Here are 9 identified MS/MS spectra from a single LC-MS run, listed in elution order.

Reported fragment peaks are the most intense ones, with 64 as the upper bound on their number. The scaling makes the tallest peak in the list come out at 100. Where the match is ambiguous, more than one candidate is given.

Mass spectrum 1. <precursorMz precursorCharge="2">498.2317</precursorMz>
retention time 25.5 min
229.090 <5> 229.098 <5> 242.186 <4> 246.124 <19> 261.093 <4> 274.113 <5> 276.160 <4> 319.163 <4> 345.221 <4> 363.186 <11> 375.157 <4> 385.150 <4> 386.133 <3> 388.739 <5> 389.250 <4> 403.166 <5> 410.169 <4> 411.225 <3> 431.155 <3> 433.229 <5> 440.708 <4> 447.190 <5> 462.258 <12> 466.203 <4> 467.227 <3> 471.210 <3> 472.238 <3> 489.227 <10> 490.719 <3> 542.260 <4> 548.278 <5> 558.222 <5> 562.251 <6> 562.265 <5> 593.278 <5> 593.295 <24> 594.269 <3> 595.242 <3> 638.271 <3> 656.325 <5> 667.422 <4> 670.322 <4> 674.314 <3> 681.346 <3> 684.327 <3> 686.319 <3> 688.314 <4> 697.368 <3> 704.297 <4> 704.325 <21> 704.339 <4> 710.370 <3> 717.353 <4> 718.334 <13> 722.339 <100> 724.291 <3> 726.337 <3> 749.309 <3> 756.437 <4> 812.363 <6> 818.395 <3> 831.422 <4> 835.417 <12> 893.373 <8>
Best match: C[+57.0215]IEMVSEK - 0.99
Labelled peaks: a2+ at 246.124 | internal-EM at 261.093 | y2+ at 276.160 | y3+ at 363.186 | b3-H2O+ at 385.150 | b3+ at 403.166 | internal-EMVS at 447.190 | y4+ at 462.258 | prec-H2O++ at 489.227 | y5+ at 593.295 | y6-H2O+ at 704.325 | y6+ at 722.339 | y7-NH3+ at 818.395 | y7+ at 835.417

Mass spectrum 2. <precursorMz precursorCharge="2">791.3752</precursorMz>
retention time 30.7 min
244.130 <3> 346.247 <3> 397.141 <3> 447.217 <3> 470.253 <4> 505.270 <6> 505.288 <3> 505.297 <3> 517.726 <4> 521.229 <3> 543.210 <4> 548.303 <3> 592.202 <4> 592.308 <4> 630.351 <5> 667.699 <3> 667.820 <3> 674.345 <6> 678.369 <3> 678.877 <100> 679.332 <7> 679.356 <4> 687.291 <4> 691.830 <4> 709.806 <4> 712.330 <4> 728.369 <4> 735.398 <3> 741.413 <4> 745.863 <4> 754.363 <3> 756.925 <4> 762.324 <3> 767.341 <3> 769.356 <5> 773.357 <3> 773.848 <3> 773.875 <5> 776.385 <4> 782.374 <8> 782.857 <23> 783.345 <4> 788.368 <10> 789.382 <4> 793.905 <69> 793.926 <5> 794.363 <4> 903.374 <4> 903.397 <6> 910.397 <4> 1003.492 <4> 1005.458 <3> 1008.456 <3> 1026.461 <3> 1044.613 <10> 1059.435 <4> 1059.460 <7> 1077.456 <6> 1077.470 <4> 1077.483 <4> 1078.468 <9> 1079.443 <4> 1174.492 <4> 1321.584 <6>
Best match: RMSNLADDSSPFNK - 0.90
Labelled peaks: y2-NH3+ at 244.130 | y4+ at 505.270 | y5+ at 592.308 | y6+ at 679.332 | b13-NH3++ at 709.806 | prec-H2O++ at 782.374 | prec-NH3++ at 782.857 | b7+ at 788.368 | y7+ at 794.363 | b8+ at 903.397 | b10-H2O+ at 1059.460 | b10+ at 1077.456 | b11+ at 1174.492 | b12+ at 1321.584

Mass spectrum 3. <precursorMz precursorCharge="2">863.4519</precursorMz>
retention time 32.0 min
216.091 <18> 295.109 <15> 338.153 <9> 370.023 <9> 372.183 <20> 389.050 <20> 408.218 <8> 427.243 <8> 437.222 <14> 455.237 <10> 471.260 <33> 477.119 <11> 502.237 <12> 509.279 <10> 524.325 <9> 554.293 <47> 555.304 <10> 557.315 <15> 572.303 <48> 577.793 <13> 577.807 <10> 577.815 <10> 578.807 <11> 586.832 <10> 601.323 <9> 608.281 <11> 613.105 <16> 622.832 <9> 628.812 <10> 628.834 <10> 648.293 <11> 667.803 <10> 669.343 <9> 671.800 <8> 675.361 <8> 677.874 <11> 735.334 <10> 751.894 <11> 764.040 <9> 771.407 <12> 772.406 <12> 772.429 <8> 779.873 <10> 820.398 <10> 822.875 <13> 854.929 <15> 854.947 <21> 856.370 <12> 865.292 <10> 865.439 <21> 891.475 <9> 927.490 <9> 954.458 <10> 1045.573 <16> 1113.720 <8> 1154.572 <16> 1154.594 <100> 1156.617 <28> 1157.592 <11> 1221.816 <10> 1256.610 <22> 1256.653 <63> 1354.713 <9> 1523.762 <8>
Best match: SVNAVTPPGMSVRPEGK - 0.90
Labelled peaks: b4+ at 372.183 | b5+ at 471.260 | b6-H2O+ at 554.293 | b6+ at 572.303 | y11++ at 577.807 | b7+ at 669.343 | y13++ at 677.874 | y7+ at 772.429 | prec-NH3++ at 854.929 | b10+ at 954.458 | y11+ at 1154.594 | y13+ at 1354.713

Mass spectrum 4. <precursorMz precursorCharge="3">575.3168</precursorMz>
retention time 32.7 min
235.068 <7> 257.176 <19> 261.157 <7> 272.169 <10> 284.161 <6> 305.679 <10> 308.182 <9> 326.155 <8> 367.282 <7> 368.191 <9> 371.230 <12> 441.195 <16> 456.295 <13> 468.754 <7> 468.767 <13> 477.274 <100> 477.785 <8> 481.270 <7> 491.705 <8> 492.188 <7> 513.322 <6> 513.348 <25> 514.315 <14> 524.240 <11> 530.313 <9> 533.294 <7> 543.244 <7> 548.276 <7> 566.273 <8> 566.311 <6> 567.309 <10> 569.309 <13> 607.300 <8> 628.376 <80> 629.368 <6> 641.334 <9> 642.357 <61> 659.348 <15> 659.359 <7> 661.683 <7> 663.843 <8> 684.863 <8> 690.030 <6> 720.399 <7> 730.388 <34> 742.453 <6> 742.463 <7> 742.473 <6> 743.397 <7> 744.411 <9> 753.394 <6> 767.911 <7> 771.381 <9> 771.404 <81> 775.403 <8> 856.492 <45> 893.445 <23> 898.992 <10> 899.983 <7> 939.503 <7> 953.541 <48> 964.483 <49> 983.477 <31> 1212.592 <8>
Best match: TRVVGEEPDLDLKPR - 0.99
Labelled peaks: y4++ at 257.176 | y2+ at 272.169 | y6++ at 371.230 | internal-PDLD at 441.195 | b4+ at 456.295 | y8-NH3++ at 468.767 | y8++ at 477.274 | b5+ at 513.322 | y4+ at 513.348 | prec-H2O+++ at 569.309 | y5+ at 628.376 | b6+ at 642.357 | b7-H2O+ at 753.394 | b7+ at 771.404 | b14++ at 775.403 | y7+ at 856.492 | y8+ at 953.541 | b9+ at 983.477

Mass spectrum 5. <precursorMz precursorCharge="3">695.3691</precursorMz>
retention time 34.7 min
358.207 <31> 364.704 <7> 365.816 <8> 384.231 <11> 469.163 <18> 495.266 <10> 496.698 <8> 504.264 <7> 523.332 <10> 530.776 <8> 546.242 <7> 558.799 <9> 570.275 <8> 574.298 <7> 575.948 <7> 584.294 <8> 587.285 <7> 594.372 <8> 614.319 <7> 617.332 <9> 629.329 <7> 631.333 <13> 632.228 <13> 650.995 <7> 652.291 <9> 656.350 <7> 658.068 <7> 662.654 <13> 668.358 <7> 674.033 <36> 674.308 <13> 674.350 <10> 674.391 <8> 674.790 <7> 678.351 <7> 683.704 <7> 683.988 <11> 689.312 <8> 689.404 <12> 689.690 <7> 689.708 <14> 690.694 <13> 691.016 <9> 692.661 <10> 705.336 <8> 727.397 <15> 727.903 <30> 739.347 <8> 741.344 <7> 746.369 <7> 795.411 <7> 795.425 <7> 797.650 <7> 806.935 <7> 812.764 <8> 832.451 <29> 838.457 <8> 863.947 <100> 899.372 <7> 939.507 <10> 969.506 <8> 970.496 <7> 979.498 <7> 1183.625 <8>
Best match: RINPLDQTSM[+15.9949]ALVRDPNK - 0.90
Labelled peaks: y3+ at 358.207 | y6++ at 364.704 | b3+ at 384.231 | b9-H2O++ at 504.264 | b5+ at 594.372 | y5+ at 629.329 | prec-CH4SO+++ at 674.033 | prec-NH3+++ at 689.690 | b15++ at 863.947 | b17++ at 969.506

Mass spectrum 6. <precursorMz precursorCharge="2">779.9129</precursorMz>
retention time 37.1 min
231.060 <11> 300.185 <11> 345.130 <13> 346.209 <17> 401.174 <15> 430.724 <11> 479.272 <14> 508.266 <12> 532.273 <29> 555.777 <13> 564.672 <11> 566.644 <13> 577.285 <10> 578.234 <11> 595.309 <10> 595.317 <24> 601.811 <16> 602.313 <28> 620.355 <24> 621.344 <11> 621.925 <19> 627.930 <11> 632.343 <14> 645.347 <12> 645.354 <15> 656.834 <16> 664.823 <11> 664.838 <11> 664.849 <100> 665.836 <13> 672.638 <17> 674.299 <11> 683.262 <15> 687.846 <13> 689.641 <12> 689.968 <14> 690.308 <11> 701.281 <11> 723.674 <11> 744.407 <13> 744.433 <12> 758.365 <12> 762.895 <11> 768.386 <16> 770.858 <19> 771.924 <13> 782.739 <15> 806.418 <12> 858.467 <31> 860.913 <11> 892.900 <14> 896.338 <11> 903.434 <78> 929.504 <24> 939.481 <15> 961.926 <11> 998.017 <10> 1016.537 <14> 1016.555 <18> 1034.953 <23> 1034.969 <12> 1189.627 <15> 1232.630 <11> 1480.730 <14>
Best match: IAGQHIADYAATLSK - 0.90
Labelled peaks: y11++ at 595.317 | b6+ at 620.355 | b8+ at 806.418 | y9+ at 939.481 | y11+ at 1189.627
Probably mixed in: DDPSQSANVLGEAQK (2+, m/z 779.87): y3+ at 346.209 | y5+ at 532.273 | y6+ at 645.354 | b7+ at 701.281 | y7+ at 744.433 | y8+ at 858.467 | y9+ at 929.504 | y10+ at 1016.537

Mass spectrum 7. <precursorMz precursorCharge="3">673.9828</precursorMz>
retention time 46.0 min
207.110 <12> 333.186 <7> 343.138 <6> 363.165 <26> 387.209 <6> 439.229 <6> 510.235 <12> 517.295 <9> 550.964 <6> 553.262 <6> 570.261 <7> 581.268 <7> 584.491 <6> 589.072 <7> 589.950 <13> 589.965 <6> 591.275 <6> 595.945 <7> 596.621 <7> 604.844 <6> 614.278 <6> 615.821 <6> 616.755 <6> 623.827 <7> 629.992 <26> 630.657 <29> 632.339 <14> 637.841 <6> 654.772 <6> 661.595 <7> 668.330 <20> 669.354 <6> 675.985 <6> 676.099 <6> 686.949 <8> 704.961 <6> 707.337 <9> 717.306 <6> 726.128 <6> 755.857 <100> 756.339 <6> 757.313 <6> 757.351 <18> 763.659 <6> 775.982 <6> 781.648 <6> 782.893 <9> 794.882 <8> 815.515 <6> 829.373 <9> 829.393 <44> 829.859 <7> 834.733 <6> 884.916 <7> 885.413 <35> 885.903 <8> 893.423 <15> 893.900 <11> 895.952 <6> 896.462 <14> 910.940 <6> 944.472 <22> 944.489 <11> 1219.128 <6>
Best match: SFQFPDIC[+57.0215]HNVNVEGTR - 0.90
Labelled peaks: y3+ at 333.186 | b3+ at 363.165 | b4+ at 510.235 | y14+++ at 553.262 | y12++ at 707.337 | y13++ at 755.857 | y14++ at 829.393 | y15-NH3++ at 884.916 | y15++ at 893.423

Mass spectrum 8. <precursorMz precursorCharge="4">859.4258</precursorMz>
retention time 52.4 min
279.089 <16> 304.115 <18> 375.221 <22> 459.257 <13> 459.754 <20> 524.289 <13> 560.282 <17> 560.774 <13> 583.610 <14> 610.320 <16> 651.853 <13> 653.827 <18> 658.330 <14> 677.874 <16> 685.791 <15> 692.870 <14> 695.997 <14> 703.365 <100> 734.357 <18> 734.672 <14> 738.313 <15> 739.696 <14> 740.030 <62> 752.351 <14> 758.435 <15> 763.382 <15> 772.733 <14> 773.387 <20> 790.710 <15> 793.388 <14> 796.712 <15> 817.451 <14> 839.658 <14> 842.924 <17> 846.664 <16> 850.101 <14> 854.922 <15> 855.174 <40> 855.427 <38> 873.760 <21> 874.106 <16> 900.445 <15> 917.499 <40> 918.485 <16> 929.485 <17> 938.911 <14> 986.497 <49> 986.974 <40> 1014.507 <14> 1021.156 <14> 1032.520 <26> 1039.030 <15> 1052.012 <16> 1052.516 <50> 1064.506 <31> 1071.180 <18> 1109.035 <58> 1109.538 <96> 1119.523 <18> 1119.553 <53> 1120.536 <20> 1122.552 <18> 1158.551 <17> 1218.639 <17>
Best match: VKPTISSDYILHPQDYNMNVSDTLNDVVEK - 0.90
Labelled peaks: internal-SDT at 304.115 | y3+ at 375.221 | y8++ at 459.257 | y10++ at 560.282 | y12-NH3++ at 658.330 | b12++ at 677.874 | y6+ at 703.365 | b19+++ at 739.696 | prec-H2O++++ at 854.922 | prec-NH3++++ at 855.174 | prec-NH3++++ iso1 at 855.427 | b23+++ at 873.760 | y8+ at 917.499 | b16++ at 929.485 | b17++ at 986.497 | y9-H2O+ at 1014.507 | y9+ at 1032.520 | b18++ at 1052.012 | b19++ at 1109.035 | b19++ iso1 at 1109.538 | y10+ at 1119.553 | b20++ at 1158.551 | y11+ at 1218.639

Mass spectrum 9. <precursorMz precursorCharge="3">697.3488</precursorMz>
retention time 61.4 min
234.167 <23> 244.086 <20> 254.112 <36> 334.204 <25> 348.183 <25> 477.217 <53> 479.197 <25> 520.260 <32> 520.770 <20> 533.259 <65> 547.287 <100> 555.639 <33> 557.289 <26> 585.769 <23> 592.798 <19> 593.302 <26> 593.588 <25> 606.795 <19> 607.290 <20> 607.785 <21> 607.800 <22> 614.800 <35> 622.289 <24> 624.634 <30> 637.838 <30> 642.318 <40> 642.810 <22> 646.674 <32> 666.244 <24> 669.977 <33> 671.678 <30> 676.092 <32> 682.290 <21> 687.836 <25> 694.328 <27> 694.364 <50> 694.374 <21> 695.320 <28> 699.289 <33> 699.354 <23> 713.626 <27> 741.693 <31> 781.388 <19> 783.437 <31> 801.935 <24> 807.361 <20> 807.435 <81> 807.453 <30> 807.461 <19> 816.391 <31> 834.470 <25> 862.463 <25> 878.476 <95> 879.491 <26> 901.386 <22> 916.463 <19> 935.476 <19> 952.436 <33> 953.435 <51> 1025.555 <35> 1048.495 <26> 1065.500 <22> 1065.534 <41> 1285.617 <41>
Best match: MQEGHVQAALFAIFPAMTK - 0.90
Labelled peaks: b10++ at 533.259 | y5+ at 547.287 | b11++ at 606.795 | b12++ at 642.318 | b6+ at 682.290 | y6+ at 694.364 | y7+ at 807.435 | y8+ at 878.476 | b9+ at 952.436 | y9+ at 1025.555 | b10-NH3+ at 1048.495 | b10+ at 1065.500

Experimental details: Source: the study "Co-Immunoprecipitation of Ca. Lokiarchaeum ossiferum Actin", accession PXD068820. This sample is of Candidatus Lokiarchaeum ossiferum origin. The study asks which proteins interact with the archaeal actin homologue (Lokiactin) in the Asgard archaeon Candidatus Lokiarchaeum ossiferum, as part of work on actin-dependent protrusion dynamics and crawling motility. Formaldehyde-crosslinked enrichment cultures were lysed, and Lokiactin complexes were immunoprecipitated with an anti-Lokiactin antibody, with IgG beads as the negative control, in replicate pull-downs. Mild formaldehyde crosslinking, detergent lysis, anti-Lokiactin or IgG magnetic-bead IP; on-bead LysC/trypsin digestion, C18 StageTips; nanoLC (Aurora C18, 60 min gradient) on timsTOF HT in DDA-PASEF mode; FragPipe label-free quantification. Sample conditions: material: formaldehyde-crosslinked cell lysate; treatment: anti-Lokiactin antibody pull-down; extract: immunoprecipitation, on-bead digest. Digest: trypsin. Instrument of acquisition: timsTOF HT.